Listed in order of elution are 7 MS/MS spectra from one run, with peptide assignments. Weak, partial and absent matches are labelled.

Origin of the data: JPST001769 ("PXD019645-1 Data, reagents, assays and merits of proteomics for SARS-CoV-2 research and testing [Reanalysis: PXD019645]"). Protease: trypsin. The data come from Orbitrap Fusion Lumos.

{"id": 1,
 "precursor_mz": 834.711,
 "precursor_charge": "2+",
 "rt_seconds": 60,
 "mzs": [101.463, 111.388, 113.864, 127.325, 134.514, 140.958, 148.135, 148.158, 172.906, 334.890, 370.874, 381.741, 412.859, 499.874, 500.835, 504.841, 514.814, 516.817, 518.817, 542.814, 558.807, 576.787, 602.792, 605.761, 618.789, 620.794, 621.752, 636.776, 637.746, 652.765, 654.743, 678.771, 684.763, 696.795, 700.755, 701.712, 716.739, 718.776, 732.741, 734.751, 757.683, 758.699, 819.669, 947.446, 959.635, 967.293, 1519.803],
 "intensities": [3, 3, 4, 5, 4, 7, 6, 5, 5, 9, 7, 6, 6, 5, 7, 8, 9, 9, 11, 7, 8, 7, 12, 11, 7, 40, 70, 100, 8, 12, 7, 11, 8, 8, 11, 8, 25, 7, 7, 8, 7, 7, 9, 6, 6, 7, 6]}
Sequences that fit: none found
Observed mass: 1667.407 Da

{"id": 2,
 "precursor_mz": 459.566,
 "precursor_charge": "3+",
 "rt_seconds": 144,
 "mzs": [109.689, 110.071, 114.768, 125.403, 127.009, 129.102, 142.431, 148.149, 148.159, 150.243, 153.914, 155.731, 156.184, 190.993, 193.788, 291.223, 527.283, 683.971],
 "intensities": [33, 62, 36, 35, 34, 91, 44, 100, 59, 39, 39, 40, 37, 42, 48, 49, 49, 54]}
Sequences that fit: none found
Observed mass: 1375.676 Da

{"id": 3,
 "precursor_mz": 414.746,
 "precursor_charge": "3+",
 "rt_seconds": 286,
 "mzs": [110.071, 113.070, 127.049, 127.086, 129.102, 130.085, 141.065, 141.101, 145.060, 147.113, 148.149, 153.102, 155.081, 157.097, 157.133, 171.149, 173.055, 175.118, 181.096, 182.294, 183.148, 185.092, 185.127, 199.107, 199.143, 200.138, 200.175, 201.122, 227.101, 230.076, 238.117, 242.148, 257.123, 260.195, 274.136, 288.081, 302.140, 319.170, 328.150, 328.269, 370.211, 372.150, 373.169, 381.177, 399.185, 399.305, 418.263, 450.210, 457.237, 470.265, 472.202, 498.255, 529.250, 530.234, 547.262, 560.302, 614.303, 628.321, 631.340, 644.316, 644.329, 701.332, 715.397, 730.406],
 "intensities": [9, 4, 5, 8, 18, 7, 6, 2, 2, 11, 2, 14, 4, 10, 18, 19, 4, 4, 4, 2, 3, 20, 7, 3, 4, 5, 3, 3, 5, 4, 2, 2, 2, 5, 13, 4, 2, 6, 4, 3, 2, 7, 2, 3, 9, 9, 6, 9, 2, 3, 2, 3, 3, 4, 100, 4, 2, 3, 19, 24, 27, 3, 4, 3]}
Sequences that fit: unassigned
Observed mass: 1241.216 Da

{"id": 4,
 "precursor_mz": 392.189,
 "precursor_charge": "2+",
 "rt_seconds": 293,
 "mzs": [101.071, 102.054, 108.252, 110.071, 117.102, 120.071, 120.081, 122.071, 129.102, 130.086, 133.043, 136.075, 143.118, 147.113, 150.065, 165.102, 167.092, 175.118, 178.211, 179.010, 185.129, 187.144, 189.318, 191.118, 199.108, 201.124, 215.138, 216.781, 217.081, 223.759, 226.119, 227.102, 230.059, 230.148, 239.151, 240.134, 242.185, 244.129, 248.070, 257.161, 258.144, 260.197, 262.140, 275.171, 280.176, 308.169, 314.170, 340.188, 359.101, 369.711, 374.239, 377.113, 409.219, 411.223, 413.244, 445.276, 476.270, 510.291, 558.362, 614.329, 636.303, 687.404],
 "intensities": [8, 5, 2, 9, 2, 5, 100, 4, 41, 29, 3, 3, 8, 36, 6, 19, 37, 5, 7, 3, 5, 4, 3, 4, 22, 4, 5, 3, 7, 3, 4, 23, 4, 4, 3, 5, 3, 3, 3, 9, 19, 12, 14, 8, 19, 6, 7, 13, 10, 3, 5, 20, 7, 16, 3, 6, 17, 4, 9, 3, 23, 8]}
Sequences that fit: no confident match
Observed mass: 782.363 Da

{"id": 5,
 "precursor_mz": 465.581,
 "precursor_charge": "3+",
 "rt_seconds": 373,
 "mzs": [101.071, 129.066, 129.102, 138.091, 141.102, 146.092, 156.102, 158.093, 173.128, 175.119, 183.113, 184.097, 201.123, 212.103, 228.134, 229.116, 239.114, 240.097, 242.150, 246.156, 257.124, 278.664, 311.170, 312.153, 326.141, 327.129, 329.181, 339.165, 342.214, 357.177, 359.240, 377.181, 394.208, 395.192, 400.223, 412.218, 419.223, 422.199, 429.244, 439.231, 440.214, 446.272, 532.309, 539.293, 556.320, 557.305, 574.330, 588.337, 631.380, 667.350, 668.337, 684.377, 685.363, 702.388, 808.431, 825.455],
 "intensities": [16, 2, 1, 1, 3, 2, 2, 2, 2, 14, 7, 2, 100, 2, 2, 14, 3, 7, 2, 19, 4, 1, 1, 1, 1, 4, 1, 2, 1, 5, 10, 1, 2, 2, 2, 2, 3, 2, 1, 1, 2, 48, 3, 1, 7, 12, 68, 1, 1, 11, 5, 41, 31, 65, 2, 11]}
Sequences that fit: unidentified
Observed mass: 1393.721 Da

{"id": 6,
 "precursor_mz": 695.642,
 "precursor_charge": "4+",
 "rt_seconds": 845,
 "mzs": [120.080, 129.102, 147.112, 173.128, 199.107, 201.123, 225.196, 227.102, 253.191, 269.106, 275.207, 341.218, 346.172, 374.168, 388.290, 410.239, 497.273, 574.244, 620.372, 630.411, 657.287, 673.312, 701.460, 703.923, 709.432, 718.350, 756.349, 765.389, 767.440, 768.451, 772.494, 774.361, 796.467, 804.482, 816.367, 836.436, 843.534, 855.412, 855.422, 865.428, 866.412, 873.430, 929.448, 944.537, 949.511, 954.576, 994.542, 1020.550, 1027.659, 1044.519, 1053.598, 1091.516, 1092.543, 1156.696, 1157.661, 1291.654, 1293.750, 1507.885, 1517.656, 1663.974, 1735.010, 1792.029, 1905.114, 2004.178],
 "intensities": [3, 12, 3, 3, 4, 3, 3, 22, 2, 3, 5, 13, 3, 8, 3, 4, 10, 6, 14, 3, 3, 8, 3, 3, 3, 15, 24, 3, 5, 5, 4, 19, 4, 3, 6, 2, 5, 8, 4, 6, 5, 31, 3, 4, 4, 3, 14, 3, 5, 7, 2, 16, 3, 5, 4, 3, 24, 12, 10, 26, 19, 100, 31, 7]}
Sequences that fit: no confident match
Observed mass: 2778.539 Da

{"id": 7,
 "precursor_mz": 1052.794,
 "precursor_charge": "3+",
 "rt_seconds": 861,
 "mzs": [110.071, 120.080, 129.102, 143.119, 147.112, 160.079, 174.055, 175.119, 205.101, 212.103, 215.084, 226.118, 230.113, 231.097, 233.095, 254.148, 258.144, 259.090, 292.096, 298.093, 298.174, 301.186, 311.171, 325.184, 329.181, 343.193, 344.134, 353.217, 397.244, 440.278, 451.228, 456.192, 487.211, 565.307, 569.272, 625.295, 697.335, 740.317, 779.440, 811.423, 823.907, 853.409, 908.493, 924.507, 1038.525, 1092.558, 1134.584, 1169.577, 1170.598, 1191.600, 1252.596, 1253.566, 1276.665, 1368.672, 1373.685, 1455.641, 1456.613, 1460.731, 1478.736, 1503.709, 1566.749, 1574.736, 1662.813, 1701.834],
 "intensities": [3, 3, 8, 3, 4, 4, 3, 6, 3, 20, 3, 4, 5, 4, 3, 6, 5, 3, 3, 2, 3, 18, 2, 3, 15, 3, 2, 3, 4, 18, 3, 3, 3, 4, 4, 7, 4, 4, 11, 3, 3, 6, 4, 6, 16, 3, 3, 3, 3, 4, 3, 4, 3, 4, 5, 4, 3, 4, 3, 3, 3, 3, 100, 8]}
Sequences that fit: none found
Observed mass: 3155.360 Da